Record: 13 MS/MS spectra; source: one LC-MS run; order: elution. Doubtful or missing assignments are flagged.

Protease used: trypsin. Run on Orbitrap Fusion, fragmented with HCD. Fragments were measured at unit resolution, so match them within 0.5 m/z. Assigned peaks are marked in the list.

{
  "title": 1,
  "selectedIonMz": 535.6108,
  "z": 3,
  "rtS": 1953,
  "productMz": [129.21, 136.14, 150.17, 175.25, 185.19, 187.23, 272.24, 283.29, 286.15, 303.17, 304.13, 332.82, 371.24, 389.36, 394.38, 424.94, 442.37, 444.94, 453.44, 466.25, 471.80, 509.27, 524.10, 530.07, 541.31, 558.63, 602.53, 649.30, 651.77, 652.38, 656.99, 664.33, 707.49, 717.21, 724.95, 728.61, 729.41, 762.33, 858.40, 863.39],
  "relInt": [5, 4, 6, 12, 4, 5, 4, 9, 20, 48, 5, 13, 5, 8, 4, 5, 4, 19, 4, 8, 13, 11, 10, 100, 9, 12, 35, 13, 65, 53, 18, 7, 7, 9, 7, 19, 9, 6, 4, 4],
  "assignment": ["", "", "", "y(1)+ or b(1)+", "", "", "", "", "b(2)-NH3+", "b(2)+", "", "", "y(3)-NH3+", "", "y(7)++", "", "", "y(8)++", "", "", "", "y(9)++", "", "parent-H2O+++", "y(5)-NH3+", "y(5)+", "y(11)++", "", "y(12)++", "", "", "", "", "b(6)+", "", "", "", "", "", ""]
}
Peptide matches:
1) (carb)-MQVSVETTQGLGRR (more likely than not)

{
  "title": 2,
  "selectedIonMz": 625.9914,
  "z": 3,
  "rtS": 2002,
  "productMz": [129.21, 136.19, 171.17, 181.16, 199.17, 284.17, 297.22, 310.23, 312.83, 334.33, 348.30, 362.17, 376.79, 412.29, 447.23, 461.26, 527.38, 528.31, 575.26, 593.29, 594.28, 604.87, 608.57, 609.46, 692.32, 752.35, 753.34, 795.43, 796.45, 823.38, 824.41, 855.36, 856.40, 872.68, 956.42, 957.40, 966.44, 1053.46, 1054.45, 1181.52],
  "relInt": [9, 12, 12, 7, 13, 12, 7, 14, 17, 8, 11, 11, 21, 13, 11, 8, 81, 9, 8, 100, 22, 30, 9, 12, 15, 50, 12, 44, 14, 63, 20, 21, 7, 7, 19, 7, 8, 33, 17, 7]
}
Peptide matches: unknown

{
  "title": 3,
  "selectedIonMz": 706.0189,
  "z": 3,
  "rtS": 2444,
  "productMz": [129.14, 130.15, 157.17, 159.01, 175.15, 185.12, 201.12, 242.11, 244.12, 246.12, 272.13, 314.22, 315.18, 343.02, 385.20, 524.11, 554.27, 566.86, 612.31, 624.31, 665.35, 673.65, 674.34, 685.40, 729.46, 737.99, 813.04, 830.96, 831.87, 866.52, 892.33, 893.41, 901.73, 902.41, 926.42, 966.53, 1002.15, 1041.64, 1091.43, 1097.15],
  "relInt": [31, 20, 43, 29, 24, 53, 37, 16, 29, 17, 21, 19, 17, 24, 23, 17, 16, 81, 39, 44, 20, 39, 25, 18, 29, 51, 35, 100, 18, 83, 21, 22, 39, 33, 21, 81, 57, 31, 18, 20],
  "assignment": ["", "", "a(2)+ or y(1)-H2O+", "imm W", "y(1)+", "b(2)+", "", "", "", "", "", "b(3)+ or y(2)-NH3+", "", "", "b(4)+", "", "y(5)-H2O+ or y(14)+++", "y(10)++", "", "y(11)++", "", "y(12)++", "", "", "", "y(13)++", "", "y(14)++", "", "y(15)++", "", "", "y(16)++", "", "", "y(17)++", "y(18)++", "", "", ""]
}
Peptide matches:
1) IAEAAWQVN(deam)ESTENIGARR (more likely than not)
2) IAEAAWQVNESTEN(deam)IGARR (less likely)
The peaks do not settle the modification site.

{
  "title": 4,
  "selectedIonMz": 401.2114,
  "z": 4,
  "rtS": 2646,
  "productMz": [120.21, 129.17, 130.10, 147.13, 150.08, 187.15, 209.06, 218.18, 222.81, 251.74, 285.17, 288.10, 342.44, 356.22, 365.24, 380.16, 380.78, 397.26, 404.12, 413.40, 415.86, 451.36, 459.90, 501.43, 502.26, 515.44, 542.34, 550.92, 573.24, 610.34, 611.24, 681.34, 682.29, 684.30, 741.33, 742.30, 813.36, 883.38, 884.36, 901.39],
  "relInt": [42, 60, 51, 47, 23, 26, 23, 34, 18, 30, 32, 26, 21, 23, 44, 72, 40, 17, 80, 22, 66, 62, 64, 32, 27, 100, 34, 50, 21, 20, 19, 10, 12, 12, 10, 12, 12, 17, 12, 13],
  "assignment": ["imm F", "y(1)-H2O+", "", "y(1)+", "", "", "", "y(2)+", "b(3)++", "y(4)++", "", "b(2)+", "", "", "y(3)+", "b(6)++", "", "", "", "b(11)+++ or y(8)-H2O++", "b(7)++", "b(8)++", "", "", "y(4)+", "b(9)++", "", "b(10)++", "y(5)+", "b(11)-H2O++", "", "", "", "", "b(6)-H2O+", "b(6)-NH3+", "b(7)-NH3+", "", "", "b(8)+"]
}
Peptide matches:
1) (carb)-MIRISDAAQAHFAK (highly likely)

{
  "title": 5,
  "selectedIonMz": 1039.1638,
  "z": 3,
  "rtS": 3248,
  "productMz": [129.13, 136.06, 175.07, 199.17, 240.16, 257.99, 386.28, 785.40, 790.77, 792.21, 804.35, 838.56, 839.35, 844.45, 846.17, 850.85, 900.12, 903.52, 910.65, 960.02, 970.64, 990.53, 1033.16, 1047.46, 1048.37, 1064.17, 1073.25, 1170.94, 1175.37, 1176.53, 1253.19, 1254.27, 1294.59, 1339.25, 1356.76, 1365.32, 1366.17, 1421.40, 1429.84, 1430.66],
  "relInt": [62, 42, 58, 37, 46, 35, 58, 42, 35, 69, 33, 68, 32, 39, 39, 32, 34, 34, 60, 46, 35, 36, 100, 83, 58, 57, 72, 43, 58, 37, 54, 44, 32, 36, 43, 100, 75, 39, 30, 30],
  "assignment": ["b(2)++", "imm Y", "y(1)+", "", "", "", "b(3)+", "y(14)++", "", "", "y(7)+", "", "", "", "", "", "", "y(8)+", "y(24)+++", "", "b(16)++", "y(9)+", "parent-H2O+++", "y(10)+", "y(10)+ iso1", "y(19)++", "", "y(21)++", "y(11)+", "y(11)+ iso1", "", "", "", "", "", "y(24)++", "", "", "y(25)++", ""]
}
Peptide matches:
1) KQEPYENVTLDVEEQHQGSVMQALGER as its M+1 isotope (more likely than not)
2) KQEPYENVTLDVEEQHQ(deam)GSVMQALGER (less likely)

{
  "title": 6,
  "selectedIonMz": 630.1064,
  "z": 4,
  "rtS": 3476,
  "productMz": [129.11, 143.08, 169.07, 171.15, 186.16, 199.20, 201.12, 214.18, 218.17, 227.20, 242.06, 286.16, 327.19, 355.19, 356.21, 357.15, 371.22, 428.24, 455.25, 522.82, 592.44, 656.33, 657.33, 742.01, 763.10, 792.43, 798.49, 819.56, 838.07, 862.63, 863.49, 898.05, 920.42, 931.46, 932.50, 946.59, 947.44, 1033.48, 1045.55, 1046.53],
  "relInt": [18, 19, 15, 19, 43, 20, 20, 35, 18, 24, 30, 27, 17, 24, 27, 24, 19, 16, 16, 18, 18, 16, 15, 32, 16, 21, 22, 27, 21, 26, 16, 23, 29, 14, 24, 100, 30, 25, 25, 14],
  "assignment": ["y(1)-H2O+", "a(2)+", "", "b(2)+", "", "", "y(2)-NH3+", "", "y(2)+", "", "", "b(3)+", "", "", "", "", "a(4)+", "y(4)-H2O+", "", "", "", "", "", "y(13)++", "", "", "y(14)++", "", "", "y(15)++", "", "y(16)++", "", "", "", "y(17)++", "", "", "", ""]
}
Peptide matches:
1) VADIAGVPAQINIAEVRKPELDAK (highly likely)

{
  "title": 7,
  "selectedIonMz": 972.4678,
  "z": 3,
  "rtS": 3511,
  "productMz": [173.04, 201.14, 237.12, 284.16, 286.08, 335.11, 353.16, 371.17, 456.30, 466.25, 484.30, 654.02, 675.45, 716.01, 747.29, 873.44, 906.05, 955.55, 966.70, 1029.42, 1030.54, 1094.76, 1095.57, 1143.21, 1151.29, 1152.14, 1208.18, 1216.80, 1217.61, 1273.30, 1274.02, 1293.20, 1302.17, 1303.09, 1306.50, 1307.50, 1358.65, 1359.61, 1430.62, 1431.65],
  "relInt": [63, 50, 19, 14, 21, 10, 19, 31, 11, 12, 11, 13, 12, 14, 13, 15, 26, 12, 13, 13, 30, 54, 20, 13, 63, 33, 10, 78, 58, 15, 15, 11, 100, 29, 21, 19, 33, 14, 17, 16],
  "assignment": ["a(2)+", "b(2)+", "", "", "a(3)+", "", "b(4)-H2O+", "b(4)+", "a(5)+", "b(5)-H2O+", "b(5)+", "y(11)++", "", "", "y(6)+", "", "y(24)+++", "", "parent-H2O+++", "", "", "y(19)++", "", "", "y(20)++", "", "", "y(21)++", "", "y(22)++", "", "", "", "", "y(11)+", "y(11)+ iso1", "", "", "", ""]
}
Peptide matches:
1) SIIGLMIESNIHEGN(deam)QSSEQPRSEMK (about even)
2) SIIGLMIESN(deam)IHEGNQSSEQPRSEMK (less likely)
3) SIIGLMIESNIHEGNQSSEQ(deam)PRSEMK (less likely)
4) SIIGLMIESNIHEGNQ(deam)SSEQPRSEMK (less likely)
The peaks do not settle the modification site.

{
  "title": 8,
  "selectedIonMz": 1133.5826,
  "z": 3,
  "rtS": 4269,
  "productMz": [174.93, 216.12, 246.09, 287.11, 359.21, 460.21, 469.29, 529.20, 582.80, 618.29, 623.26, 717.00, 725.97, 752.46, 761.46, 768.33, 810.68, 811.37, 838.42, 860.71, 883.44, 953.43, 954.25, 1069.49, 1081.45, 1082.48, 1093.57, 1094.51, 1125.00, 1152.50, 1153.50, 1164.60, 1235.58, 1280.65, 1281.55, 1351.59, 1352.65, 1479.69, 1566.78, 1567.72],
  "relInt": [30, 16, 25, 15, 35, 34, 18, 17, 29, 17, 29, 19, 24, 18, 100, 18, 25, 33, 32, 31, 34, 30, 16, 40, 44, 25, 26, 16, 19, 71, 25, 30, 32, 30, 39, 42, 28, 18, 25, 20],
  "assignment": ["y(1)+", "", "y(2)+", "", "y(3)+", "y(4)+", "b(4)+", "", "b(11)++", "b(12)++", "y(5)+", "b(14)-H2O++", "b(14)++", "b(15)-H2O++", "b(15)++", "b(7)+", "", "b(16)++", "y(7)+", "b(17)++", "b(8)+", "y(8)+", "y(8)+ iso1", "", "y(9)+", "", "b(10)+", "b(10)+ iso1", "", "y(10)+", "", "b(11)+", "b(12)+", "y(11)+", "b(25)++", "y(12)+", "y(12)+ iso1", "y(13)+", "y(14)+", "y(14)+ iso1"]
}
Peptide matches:
1) RVVNPSDDPIAASQAVVLSQAQAQN(deam)SQYTLAR (more likely than not)
2) RVVNPSDDPIAASQAVVLSQAQAQNSQ(deam)YTLAR (less likely)
The peaks do not settle the modification site.

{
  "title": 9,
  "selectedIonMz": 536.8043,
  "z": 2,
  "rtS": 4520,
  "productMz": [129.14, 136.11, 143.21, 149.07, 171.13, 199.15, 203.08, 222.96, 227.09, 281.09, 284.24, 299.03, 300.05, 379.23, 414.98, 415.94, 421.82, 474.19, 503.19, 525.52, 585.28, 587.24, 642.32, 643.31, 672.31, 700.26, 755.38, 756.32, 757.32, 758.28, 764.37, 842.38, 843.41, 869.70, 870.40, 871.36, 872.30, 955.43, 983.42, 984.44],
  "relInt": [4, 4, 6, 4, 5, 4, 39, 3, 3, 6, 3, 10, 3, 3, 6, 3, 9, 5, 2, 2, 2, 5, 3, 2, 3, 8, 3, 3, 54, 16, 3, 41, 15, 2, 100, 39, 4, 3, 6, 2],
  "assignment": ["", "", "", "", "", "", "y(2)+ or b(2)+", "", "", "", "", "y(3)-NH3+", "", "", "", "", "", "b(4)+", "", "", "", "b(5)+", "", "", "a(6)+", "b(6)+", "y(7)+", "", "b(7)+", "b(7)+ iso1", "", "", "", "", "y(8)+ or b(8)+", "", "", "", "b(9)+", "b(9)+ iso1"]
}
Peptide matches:
1) DSDRILGILA (almost certain)

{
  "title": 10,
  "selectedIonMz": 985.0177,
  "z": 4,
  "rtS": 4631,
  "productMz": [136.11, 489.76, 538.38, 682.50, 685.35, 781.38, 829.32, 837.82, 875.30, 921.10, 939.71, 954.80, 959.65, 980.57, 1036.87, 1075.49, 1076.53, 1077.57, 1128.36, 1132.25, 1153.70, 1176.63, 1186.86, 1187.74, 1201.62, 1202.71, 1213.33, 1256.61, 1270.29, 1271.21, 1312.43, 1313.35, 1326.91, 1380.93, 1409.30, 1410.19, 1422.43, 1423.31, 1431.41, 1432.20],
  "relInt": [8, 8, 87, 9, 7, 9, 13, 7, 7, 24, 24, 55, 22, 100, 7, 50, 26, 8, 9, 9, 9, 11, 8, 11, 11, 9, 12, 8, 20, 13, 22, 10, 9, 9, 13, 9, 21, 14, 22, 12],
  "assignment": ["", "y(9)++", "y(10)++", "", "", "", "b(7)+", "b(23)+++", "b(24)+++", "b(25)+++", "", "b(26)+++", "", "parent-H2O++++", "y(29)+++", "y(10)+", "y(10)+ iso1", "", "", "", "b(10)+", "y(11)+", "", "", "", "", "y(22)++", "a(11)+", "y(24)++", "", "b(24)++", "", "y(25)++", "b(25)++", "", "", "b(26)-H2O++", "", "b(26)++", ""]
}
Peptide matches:
1) DESIRLDKPVMLGGPLAEDRGFILHTPPSNFASSIR as its M+1 isotope (highly likely)

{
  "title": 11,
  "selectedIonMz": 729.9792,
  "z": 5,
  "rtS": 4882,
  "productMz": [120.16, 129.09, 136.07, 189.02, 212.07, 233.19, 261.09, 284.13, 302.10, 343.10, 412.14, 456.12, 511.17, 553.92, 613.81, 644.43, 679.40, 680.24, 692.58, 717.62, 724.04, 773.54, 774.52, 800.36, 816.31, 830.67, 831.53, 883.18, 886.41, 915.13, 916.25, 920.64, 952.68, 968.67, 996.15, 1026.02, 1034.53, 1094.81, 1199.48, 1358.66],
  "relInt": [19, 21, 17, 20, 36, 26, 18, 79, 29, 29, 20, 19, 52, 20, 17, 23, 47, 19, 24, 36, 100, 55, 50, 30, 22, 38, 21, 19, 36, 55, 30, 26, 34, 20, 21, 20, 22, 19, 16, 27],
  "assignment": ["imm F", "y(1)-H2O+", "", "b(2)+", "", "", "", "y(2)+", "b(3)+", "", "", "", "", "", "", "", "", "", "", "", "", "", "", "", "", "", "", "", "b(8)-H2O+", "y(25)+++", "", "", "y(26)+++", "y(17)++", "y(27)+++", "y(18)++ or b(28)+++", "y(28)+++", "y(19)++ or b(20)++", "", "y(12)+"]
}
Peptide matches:
1) STIFPNMIGLTIAVHN(deam)GRQHVPVFVTDEMVGHK (more likely than not)

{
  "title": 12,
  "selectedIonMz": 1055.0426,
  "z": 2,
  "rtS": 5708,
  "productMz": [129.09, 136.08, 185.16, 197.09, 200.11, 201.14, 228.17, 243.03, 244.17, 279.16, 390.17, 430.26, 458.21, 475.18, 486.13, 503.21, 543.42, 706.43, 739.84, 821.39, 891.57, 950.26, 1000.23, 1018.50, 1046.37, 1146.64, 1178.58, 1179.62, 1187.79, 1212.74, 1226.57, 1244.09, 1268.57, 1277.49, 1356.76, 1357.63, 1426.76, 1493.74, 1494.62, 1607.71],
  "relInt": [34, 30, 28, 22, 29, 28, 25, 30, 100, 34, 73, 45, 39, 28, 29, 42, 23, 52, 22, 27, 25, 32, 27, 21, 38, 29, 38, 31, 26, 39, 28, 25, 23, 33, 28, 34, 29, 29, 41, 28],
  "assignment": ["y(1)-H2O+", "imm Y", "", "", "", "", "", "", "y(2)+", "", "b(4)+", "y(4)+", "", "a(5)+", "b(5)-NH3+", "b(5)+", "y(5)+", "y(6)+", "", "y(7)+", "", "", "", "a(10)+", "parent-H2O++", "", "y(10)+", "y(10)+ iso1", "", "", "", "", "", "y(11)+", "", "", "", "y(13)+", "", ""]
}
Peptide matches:
1) FGGQILDTVDIEN(deam)YISVPK (almost certain)

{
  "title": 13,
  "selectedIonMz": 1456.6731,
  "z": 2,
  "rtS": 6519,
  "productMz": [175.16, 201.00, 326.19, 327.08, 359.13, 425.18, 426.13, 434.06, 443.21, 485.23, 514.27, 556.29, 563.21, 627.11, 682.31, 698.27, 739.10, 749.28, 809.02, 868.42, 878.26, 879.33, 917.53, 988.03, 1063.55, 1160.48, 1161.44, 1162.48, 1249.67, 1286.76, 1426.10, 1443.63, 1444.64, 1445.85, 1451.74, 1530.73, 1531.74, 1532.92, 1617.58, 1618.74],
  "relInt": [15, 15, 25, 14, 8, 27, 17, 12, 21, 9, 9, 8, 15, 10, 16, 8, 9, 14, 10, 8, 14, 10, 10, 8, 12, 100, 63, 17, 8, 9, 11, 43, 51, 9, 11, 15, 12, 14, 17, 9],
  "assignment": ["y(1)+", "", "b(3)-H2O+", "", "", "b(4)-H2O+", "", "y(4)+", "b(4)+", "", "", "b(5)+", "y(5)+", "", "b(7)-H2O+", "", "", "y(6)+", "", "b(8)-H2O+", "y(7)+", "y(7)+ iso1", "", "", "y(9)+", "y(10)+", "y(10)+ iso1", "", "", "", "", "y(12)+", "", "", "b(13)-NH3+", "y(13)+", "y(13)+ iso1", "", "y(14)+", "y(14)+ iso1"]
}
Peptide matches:
1) ELTVIGSWMNYSSPWPGQEWETASR as its M+1 isotope (almost certain)